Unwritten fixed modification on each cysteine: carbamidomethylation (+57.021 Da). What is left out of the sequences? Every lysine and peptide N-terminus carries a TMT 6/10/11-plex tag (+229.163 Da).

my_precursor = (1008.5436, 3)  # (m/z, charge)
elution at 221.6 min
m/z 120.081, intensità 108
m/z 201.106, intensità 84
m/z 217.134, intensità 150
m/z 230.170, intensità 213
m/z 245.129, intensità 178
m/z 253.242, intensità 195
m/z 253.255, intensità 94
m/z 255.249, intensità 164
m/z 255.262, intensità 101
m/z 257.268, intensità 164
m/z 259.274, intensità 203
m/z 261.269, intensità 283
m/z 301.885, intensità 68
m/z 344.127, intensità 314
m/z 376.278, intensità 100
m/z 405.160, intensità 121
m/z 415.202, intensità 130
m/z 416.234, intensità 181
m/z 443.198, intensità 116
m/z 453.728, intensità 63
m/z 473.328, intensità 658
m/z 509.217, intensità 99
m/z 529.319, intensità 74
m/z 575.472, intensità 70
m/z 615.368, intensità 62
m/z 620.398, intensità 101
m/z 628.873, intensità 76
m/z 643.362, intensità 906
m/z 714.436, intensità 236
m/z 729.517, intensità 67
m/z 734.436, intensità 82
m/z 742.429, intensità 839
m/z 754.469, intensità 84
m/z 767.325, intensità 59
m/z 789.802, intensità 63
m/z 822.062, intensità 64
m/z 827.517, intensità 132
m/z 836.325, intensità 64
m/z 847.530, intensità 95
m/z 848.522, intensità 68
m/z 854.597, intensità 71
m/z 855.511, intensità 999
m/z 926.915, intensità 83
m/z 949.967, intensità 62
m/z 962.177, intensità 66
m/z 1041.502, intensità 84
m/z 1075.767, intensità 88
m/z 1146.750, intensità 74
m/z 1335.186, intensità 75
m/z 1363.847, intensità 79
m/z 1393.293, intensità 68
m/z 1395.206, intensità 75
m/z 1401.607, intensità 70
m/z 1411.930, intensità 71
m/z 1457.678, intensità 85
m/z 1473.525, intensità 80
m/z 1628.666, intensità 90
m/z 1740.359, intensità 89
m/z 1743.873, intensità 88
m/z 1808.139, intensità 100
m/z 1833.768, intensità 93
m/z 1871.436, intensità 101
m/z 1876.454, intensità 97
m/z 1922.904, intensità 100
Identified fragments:
855.51  b6+
643.36  b4+
742.43  b5+
473.33  y2+
344.13  internal PMD
714.44  a5+
230.17  intact tag
416.23  b2+
245.13  internal PF
217.13  internal PF-CO
827.52  a6+
405.16  internal PFC
443.20  internal PMDV
120.08  immonium F
620.40  y3+
376.28  y1+
847.53  y5+
734.44  y4+
529.32  b3+
615.37  a4+
Candidate: ADLNVLPFCSQFIPMDVINFPK (high, 90%)
Modifications: only the fixed ones | Chemical formula: C135[13C]8H221N29[15N]2O36S2 | Theoretical neutral mass: 3022.6066 Da | Error: +0.8 ppm | Backbone bonds with an ion: 10 of 21 | Protein: Formyltetrahydrofolate dehydrogenase (MGAL_10B092201A, A0A8B6EX80) | Location: 98-119

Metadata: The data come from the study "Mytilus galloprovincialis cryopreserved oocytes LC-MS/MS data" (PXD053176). The origin of the sample is Mytilus galloprovincialis. Experimental condition: material: oocytes; multiplexed conditions: seawater control, DMSO 1.5 M, ethylene glycol 1.5 M, each cryoprotectant with flash freezing or monitored slow freezing; fraction: 8. The protein sample was treated with trypsin for digestion. The spectra were recorded on LTQ Orbitrap Elite.